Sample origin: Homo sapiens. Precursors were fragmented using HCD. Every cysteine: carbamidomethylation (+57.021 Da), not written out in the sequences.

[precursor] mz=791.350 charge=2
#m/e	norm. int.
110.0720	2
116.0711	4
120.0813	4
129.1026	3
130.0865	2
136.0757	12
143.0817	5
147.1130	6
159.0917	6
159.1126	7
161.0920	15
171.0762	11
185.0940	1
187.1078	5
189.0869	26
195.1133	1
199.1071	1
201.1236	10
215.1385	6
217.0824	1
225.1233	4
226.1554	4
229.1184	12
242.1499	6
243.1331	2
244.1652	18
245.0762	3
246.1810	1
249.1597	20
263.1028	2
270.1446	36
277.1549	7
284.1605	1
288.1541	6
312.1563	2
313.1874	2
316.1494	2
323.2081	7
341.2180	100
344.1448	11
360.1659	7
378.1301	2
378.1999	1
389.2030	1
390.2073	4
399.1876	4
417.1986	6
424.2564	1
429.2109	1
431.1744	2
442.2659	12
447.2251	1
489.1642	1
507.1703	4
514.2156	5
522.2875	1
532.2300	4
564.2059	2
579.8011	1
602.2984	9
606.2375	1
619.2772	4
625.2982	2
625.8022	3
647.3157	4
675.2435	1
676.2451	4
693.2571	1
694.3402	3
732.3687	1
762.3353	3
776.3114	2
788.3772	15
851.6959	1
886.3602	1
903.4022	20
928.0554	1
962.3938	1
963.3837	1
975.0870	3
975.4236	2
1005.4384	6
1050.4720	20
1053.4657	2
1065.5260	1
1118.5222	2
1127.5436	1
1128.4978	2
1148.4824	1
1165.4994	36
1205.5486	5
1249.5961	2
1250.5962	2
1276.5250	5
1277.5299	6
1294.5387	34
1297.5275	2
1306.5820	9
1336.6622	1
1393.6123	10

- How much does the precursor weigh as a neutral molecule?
  Neutral mass: 1580.685 Da; formula: (m/z − 1.00728) × 2.

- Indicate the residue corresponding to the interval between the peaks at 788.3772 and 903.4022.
  They sit 115.0250 apart, and that matches aspartate (D) (residue mass 115.0269).

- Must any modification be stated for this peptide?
  None to report.

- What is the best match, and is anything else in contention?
  TSVEDFDWCTPPK
Posterior probability: 99%
Competing matches: none close

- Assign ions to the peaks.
  Imm-F = 120.08 | y1-H2O = 129.10 | y1-NH3 = 130.09 | y1 = 147.11 | Imm-W = 159.09 | SV-CO internal = 159.11 | a2 = 161.09 | b2-H2O = 171.08 | SV internal = 187.11 | b2 = 189.09 | PP internal = 195.11 | TP internal = 199.11 | VE-CO internal = 201.12 | ED-CO internal = 217.08 | y2-H2O = 226.16 | VE internal = 229.12 | y2 = 244.17 | ED internal = 245.08 | DF internal = 263.10 | b3-H2O = 270.14 | b3 = 288.15 | SVE internal = 316.15 | y3-H2O = 323.21 | y3 = 341.22 | VED internal = 344.14 | DFD internal = 378.13 | a4 = 389.20 | b4-H2O = 399.19 | b4 = 417.20 | y4-H2O = 424.26 | SVED internal = 431.17 | y4 = 442.27 | EDFD internal = 507.17 | b5-H2O = 514.22 | b5 = 532.23 | DFDW internal = 564.21 | y5 = 602.30 | b7-H2O = 776.31 | y6 = 788.38 | y7 = 903.40 | b8-H2O = 962.39 | y8 = 1050.47 | y9-NH3 = 1148.48 | y9 = 1165.50 | y10-H2O = 1276.53 | y10-H2O isotope = 1277.53 | y10 = 1294.54 | y11 = 1393.61

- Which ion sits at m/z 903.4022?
  That's y7 at m/z 903.4022, in other words the last 7 residues (DWCTPPK), charge 1+.

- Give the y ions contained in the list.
  y1, y2, y3, y4, y5, y6, y7, y8, y9, y10 and y11.

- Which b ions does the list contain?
  b2, b3, b4 and b5.

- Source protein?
  Structural maintenance of chromosomes flexible hinge domain-containing protein 1 (SMCHD1, A6NHR9), residues 484 to 496.